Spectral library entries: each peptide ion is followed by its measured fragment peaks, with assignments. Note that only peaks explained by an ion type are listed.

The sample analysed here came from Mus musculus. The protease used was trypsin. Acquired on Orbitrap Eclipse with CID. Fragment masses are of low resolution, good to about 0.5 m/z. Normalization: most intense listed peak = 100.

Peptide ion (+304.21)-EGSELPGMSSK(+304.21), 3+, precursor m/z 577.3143
410.74 ... 8 b_5²⁺
446.79 ... 24 y_6-H2O²⁺
451.35 ... 66 y_1
455.81 ... 96 y_6²⁺
487.94 ... 50 b_7²⁺
538.38 ... 36 y_2
544.35 ... 7 b_8-H2O²⁺
553.40 ... 68 b_8²⁺
625.40 ... 34 y_3
631.40 ... 14 b_10-H2O²⁺
707.34 ... 15 b_4
820.54 ... 100 b_5
974.43 ... 12 b_7
Probability: 99%

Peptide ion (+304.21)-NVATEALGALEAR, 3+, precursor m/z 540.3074
246.23 ... 9 y_2
365.21 ... 6 y_7²⁺
375.21 ... 27 y_3
401.18 ... 15 y_8²⁺
410.29 ... 9 b_5²⁺
436.86 ... 8 b_6-H2O²⁺
445.82 ... 77 b_6²⁺
488.43 ... 16 y_4
493.34 ... 5 b_7-H2O²⁺
502.52 ... 100 b_7²⁺
522.05 ... 3 b_8-H2O²⁺
530.96 ... 42 b_8²⁺
559.54 ... 19 y_5
566.52 ... 42 b_9²⁺
589.28 ... 4 b_3
616.55 ... 95 y_6
623.05 ... 49 b_10²⁺
678.43 ... 4 b_11-H2O²⁺
687.57 ... 21 b_11²⁺
722.89 ... 9 b_12²⁺
729.48 ... 15 y_7
800.51 ... 3 y_8
890.57 ... 12 b_6
Probability: 99%

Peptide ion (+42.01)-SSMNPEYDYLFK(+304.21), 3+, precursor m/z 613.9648
299.79 ... 46 y_2²⁺
330.10 ... 6 b_3-H2O
348.05 ... 15 b_3
451.43 ... 100 y_1
452.58 ... 11 y_1 13C
462.32 ... 20 b_4
598.46 ... 97 y_2
599.47 ... 32 y_2 13C
622.13 ... 26 b_10²⁺
686.56 ... 12 b_11-H2O²⁺
689.92 ... 54 y_8²⁺
695.70 ... 35 b_11²⁺
746.95 ... 22 y_9²⁺
966.43 ... 7 b_8
1112.35 ... 7 b_9-NH3
1129.46 ... 16 b_9
1242.52 ... 13 b_10
Probability: 99%

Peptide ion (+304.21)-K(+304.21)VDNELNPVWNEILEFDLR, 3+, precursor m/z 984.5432
597.80 ... 14 b_5²⁺
654.75 ... 17 b_6²⁺
679.43 ... 9 y_5
711.59 ... 100 b_7²⁺
760.21 ... 8 b_8²⁺
766.39 ... 10 y_12²⁺
792.49 ... 7 y_6
809.76 ... 40 b_9²⁺
903.01 ... 10 b_10²⁺
951.82 ... 8 b_3
960.01 ... 11 b_11²⁺
1034.52 ... 12 y_8
1080.82 ... 9 b_13²⁺
1148.70 ... 12 y_9
1149.63 ... 11 y_9 13C
1332.70 ... 16 b_17²⁺
1334.56 ... 28 y_10
1389.71 ... 6 b_18²⁺
1421.88 ... 16 b_7
1530.88 ... 25 y_12
1531.94 ... 26 y_12 13C
Probability: 99%